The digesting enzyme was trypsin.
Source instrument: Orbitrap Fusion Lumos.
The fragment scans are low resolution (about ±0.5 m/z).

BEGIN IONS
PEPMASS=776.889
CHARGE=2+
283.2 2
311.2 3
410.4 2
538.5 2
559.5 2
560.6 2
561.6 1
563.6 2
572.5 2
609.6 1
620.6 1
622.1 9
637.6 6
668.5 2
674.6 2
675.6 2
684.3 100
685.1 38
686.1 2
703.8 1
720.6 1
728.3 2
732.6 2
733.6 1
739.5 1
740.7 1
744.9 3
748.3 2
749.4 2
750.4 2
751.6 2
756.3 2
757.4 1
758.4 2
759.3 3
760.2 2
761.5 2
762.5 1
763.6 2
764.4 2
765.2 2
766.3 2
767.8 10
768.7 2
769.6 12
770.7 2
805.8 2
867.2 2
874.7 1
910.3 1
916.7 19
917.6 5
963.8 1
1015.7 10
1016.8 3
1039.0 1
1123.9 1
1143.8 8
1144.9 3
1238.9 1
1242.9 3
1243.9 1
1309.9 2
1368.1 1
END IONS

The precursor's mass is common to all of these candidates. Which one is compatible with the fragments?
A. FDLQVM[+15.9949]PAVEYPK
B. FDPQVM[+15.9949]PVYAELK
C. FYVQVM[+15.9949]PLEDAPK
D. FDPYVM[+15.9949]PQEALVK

Result: C, FYVQVM[+15.9949]PLEDAPK. Looking at matched b and y ions, we get 3 for A, 2 for B, 16 for C and 5 for D.

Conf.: 99%
Ion assignments:
769.6  y7
916.7  y8
1015.7  y9
1143.8  y10
1242.9  y11
622.1  y11^2
311.2  b2
637.6  b5
767.8  prec-18^2
770.7  y7 13C
917.6  y8 13C
1016.8  y9 13C
1144.9  y10 13C
1243.9  y11 13C